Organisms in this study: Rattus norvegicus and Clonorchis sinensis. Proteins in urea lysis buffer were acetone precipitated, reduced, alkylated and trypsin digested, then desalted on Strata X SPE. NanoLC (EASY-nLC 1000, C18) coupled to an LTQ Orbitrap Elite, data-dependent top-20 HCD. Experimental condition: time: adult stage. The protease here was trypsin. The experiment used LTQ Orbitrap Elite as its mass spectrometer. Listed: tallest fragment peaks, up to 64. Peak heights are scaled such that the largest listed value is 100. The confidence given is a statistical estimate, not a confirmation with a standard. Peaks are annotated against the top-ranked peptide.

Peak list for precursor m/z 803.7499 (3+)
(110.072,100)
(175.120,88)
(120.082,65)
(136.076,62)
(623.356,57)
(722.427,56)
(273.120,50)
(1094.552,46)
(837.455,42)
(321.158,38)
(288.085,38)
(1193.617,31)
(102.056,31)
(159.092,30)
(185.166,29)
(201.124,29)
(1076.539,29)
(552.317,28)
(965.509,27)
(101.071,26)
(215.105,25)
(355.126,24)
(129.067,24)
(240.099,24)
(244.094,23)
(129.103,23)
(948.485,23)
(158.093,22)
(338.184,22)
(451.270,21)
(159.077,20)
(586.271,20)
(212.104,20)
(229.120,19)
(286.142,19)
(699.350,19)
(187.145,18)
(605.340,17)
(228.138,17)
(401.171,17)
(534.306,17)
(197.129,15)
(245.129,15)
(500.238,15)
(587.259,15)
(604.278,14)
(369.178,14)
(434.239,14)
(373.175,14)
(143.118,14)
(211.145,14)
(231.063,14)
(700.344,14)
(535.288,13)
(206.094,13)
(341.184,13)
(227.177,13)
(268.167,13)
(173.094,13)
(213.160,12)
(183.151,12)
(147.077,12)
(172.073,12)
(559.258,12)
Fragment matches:
- 101.071: imm. Q
- 102.056: imm. E
- 136.076: imm. Y
- 158.093: y1-NH3
- 159.077: b2
- 172.073: internal-GN
- 173.094: internal-AT
- 175.120: y1
- 185.166: internal-LV-CO
- 201.124: internal-SL
- 213.160: internal-LV
- 215.105: internal-VD
- 227.177: internal-LL
- 229.120: internal-VE
- 231.063: internal-DD
- 244.094: internal-QD
- 245.129: a3
- 273.120: b3
- 286.142: internal-DGL
- 288.085: internal-DDG
- 321.158: y2-NH3
- 338.184: y2
- 401.171: internal-DDGL
- 434.239: y3-NH3
- 451.270: y3
- 534.306: y4-H2O
- 535.288: y4-NH3
- 552.317: y4
- 586.271: b6-H2O
- 604.278: b6
- 605.340: y5-H2O
- 623.356: y5
- 699.350: b7-H2O
- 700.344: b7-NH3
- 722.427: y6
- 837.455: y7
- 948.485: y8-NH3
- 965.509: y8
- 1076.539: y9-H2O
- 1094.552: y9
- 1193.617: y10
Top candidate: TGNMSLLVDDGLVEQDVATLYR (confidence 99%)
Modified residues: none
Monoisotopic mass: 2408.1893 Da
Mass error: +16.0 ppm
Explained intensity: 68%
Backbone bonds with an ion: 13 of 21
Neutral mass: 2408.228 Da